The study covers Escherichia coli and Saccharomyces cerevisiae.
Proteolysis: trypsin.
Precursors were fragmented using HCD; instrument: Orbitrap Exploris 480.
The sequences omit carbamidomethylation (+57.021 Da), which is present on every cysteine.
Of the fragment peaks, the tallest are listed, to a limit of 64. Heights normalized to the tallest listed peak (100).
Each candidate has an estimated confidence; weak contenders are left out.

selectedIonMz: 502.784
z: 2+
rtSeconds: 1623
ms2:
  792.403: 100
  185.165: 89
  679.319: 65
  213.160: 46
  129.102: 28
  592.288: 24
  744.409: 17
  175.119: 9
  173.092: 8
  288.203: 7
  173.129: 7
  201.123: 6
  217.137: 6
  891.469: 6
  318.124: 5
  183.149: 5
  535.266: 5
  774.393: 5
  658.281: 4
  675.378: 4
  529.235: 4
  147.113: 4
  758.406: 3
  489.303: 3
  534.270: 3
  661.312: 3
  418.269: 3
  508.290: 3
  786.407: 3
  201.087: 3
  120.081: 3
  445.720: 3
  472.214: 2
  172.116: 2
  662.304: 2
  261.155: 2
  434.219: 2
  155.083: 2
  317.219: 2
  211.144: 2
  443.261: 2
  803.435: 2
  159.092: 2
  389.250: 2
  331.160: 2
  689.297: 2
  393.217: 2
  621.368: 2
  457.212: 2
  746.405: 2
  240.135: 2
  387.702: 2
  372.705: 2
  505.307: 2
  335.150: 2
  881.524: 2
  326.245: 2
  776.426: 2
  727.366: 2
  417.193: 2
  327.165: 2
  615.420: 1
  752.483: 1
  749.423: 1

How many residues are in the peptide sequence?
The peptide has 9 residues.

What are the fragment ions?
173.129 = internal LS-CO, 175.119 = y1, 185.165 = a2, 201.123 = internal LS, 213.160 = b2, 318.124 = y2-NH3, 326.245 = b3, 331.160 = y6-H2O 2+, 335.150 = y2, 387.702 = y7-H2O 2+, 417.193 = y3-NH3, 434.219 = y3, 535.266 = y4, 592.288 = y5, 661.312 = y6-H2O, 679.319 = y6, 774.393 = y7-H2O, 792.403 = y7, 891.469 = y8

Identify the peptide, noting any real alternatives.
LVLSGTVCR (0.90)
Apparently also in the isolation window: AEQWATGLK/2 at m/z 502.26, with 147.113 = y1, 201.087 = b2, 317.219 = y3, 418.269 = y4, 489.303 = y5, 675.378 = y6